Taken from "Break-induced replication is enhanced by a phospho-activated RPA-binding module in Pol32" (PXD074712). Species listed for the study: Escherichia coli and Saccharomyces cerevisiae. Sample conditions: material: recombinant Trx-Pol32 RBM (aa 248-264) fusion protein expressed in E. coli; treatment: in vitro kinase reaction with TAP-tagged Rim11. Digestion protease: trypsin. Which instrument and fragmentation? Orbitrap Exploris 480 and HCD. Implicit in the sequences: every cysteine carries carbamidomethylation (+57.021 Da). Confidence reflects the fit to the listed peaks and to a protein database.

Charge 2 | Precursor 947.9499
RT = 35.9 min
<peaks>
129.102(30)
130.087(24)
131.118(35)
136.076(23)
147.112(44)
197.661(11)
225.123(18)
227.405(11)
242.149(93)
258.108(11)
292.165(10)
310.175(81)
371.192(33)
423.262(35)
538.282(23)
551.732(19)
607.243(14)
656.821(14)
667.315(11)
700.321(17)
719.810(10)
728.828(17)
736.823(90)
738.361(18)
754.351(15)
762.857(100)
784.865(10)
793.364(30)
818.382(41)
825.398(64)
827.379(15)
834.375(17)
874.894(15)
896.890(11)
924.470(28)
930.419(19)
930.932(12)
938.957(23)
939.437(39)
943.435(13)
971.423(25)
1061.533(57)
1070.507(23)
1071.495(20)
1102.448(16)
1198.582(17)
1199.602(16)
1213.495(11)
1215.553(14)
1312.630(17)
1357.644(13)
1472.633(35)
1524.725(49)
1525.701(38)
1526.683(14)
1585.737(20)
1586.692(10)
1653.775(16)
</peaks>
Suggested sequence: LQEPDNHHVSAEDLYK 99%
Chemical formula: C82H123N23O29 | Theoretical neutral mass: 1893.8857 Da | Explained intensity: 78% | Backbone bonds with an ion: 12 of 15 | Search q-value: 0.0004 | Source protein: Ferric uptake regulation protein (fur, P0A9B1) | Residues: 26-41 | Taxon: Escherichia coli | Neutral mass: 1893.885 Da | Stretches of unproven order: L1-Q2, P4-D5, A11-E12
Ion assignments: 129.102 is y1-H2O; 130.087 is y1-NH3; 136.076 is immonium Y; 147.112 is y1; 225.123 is b2-NH3; 242.149 is b2; 258.108 is int(QE); 292.165 is y2-H2O; 310.175 is y2; 371.192 is b3; 423.262 is y3; 538.282 is y4; 656.821 is y11++; 736.823 is b13++; 738.361 is y6; 754.351 is y13-NH3++; 762.857 is y13++; 784.865 is b14-NH3++; 793.364 is b14++; 818.382 is y14-H2O++; 825.398 is y7; 827.379 is y14++; 834.375 is b7; 874.894 is b15++; 924.470 is y8; 938.957 is precursor-H2O++; 939.437 is precursor-NH3++; 943.435 is a8; 971.423 is b8; 1061.533 is y9; 1070.507 is b9; 1198.582 is y10; 1312.630 is y11; 1472.633 is b13; 1524.725 is y13; 1585.737 is b14; 1653.775 is y14